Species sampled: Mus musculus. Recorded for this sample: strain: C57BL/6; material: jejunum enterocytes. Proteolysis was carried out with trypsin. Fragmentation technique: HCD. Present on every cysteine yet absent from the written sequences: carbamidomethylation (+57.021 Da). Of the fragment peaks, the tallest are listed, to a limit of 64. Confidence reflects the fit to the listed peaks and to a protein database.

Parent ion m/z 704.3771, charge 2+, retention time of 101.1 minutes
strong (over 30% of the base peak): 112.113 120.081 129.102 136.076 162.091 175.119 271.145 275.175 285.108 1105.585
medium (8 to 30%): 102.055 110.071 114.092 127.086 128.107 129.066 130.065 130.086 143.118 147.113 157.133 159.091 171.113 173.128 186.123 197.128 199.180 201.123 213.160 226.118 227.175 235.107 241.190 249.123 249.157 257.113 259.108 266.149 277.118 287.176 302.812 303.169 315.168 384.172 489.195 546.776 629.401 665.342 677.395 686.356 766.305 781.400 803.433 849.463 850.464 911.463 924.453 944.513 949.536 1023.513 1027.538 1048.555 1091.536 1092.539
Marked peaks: y(1) at 175.119, y(6) at 781.400, y(9) at 1048.555, y(10) at 1105.585, b(2) at 303.169, a(1) at 162.091, a(2) at 275.175, internal GPA at 226.118, immonium Y at 136.076
Assignment: (+26)-YLGPAVLMQAYR
Match confidence: unlikely, 30%
Runners-up: other, likely, 70%
Precursor neutral mass: 1406.740 Da